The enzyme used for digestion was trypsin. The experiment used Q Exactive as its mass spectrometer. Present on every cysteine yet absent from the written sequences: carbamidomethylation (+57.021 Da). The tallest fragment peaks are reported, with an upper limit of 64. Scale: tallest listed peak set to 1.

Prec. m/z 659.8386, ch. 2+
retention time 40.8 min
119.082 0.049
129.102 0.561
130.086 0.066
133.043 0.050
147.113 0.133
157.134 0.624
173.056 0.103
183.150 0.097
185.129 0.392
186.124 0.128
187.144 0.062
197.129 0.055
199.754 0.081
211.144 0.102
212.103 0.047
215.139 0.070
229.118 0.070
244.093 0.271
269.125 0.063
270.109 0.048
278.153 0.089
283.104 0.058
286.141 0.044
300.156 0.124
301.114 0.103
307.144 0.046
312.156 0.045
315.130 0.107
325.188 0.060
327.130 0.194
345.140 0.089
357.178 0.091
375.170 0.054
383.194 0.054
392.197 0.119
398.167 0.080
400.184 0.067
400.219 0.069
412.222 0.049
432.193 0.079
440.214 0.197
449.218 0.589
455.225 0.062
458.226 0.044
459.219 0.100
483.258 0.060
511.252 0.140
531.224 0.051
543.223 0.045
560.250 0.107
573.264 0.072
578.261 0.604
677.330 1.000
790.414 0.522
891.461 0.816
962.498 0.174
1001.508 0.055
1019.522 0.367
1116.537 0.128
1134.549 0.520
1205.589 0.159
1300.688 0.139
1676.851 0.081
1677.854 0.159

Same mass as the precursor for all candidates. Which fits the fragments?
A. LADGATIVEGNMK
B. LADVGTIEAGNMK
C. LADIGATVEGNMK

Answer: A
Matched fragment ions of the b and y series: 15 for A, 9 for B and 11 for C.

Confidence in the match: 0.99
Ion assignments: y1 147.11; y2 278.15; y3 392.20; y4 449.22; y5 578.26; y6 677.33; y7 790.41; y8 891.46; y9 962.50; y10 1019.52; y11 1134.55; y12 1205.59; b2 185.13; b3 300.16; b4 357.18; y1-H2O 129.10; y1-NH3 130.09; y3-NH3 375.17; y4-NH3 432.19; y5-H2O 560.25; y10-H2O 1001.51; y11-H2O 1116.54; b6-H2O 511.25; a2 157.13; DG internal 173.06; TI-CO internal 187.14; TI-H2O internal 197.13; TI internal 215.14; VE internal 229.12; ADG internal 244.09; EGN-H2O internal 283.10; VEG internal 286.14; EGN internal 301.11; ADGA internal 315.13; DGAT internal 345.14; VEGN internal 400.18